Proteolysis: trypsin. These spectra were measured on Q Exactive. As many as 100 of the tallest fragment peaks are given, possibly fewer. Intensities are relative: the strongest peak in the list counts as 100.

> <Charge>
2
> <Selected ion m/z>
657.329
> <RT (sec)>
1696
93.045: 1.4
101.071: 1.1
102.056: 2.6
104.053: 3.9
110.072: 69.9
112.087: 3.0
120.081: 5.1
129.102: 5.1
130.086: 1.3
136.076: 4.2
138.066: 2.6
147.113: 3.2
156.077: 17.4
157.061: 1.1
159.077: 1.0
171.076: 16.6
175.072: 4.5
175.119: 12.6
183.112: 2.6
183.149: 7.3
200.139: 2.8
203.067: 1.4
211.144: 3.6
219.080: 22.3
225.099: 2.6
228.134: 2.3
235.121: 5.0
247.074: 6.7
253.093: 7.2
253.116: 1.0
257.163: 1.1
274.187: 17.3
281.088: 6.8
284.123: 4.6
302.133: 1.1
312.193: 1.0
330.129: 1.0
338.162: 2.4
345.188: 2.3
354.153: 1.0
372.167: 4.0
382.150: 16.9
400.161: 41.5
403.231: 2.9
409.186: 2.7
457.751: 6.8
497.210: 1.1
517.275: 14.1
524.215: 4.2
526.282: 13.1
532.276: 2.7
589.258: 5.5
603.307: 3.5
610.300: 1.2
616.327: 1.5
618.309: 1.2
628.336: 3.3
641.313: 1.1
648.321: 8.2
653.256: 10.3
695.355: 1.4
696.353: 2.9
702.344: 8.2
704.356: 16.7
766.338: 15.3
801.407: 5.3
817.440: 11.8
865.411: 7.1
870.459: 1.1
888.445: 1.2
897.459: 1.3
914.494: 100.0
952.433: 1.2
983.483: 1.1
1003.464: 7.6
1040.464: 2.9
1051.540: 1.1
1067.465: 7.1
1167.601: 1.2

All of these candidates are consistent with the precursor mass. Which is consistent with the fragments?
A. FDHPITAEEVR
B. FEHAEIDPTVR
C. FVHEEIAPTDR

The answer is A.

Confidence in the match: 99%
Assignments: 175.119: y1, 274.187: y2, 403.231: y3, 532.276: y4, 603.307: y5, 704.356: y6, 817.440: y7, 914.494: y8, 457.751: y8^2, 1051.540: y9, 526.282: y9^2, 400.161: b3, 497.210: b4, 610.300: b5, 1040.464: b9, 257.163: y2-NH3, 897.459: y8-NH3, 517.275: y9-H2O^2, 382.150: b3-H2O, 372.167: a3, 648.321: p-H2O^2, 183.149: internal PI-CO, 211.144: internal PI, 225.099: internal DH-CO, 235.121: internal HP, 253.093: internal DH, 284.123: internal TAE-H2O, 302.133: internal TAE, 312.193: internal PIT, 330.129: internal AEE, 641.313: internal PITAEE, 102.056: immonium E, 110.072: immonium H, 112.087: immonium R-NH3, 120.081: immonium F